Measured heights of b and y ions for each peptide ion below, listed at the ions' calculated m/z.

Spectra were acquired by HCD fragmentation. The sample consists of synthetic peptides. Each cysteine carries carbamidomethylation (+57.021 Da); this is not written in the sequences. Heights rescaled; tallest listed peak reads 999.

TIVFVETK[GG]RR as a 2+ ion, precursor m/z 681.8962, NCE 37
175.119 480 y1
215.139 999 b2
314.207 380 b3
525.296 180 y7++
574.830 280 y8++
674.406 90 y4
803.448 210 y5
902.517 110 y6
1032.572 669 b8
1049.585 160 y7
1148.653 120 y8

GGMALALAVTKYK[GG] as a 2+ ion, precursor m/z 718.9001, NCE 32
246.091 390 b3
261.156 280 y1
317.128 649 b4
424.219 649 y2
430.212 270 b5
501.249 480 b6
504.298 30 y8++
552.314 539 y3
614.333 140 b7
653.362 779 y4
661.879 20 y11++
685.370 110 b8
752.430 599 y5
784.439 40 b9
823.467 999 y6
885.486 20 b10
936.551 709 y7
1007.588 679 y8
1120.672 180 y9
1176.645 60 b12
1191.710 20 y10

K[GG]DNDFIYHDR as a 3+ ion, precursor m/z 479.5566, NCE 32
175.119 200 y1
214.106 110 y3++
290.146 110 y2
295.638 150 y4++
352.180 20 y5++
358.172 30 b2
425.714 60 y6++
427.205 430 y3
472.215 20 b3
483.227 20 y7++
540.249 70 y8++
587.242 140 b4
590.268 999 y4
597.762 160 y9++
703.352 280 y5
734.310 100 b5
850.421 90 y6
965.448 50 y7
1079.490 30 y8
1194.517 40 y9

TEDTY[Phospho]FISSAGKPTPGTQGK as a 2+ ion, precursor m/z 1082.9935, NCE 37
147.113 30 y1
204.134 80 y2
231.098 140 b2
332.193 50 y3
346.124 150 b3
433.241 70 y4
447.172 120 b4
490.262 60 y5
587.315 999 y6
688.362 70 y7
690.202 150 b5
785.415 589 y8
837.270 110 b6
913.510 90 y9
950.354 30 b7
970.532 190 y10
1041.569 110 y11
1128.601 140 y12
1215.633 360 y13
1328.717 110 y14
1475.785 80 y15

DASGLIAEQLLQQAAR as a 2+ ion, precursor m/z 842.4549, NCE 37
175.119 230 y1
187.071 190 b2
246.156 140 y2
274.103 60 b3
317.193 160 y3
331.125 350 b4
444.209 430 b5
445.252 210 y4
557.293 80 b6
573.310 300 y5
628.330 30 b7
686.394 360 y6
757.373 10 b8
799.478 260 y7
885.431 10 b9
927.537 350 y8
1056.580 430 y9
1111.599 20 b11
1127.617 999 y10
1240.701 450 y11
1353.785 40 y12
1410.806 30 y13
1497.838 10 y14

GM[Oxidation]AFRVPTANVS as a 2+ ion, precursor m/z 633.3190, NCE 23
205.064 60 b2
205.118 90 y2
276.101 40 b3
319.161 40 y3
390.198 10 y4
438.723 10 b8++
474.242 60 b9++
531.263 909 b10++
579.271 40 b5
580.798 999 b11++
588.299 140 y6
678.339 180 b6
687.367 20 y7
843.468 10 y8
876.440 30 b8
947.477 90 b9
990.537 10 y9
1061.520 220 b10

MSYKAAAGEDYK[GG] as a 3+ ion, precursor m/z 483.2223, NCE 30
212.613 30 y2++
219.080 250 b2
261.156 999 y1
326.660 30 b6++
424.219 500 y2
510.238 30 b4
512.724 60 b10++
533.762 50 y9++
539.246 220 y3
581.275 60 b5
615.293 60 y10++
652.312 180 b6
658.810 150 y11++
668.289 170 y4
723.349 130 b7
725.310 110 y5
780.371 130 b8
796.347 150 y6
867.384 50 y7
909.413 60 b9
938.421 80 y8
1024.440 180 b10
1066.516 40 y9

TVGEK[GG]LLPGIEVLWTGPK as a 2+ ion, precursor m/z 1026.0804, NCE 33
201.123 30 b2
244.166 20 y2
258.145 20 b3
301.187 40 y3
387.187 20 b4
402.235 70 y4
588.314 110 y5
629.325 60 b5
655.379 130 y12++
701.398 70 y6
742.409 90 b6
800.466 50 y7
855.493 120 b7
929.509 40 y8
1042.593 20 y9
1099.615 60 y10
1196.667 999 y11
1309.751 210 y12
1422.836 120 y13

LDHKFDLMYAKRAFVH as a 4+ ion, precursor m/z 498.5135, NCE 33
156.077 999 y1
229.118 80 b2
255.145 50 y2
321.174 20 b5++
331.187 30 y8+++
366.177 50 b3
374.867 20 y9+++
378.687 90 b6++
379.227 10 y6++
412.562 10 y10+++
414.746 90 y7++
435.229 50 b7++
494.272 70 b4
496.277 360 y8++
542.626 30 y13+++
561.797 240 y9++
588.312 200 y14+++
618.340 180 y10++
626.654 110 y15+++
629.352 20 y5
641.341 40 b5
675.853 60 y11++
749.387 120 y12++
756.367 70 b6
757.447 30 y6
795.417 10 b13++
813.435 100 y13++
828.484 70 y7
869.452 40 b7
991.547 50 y8
1122.588 10 y9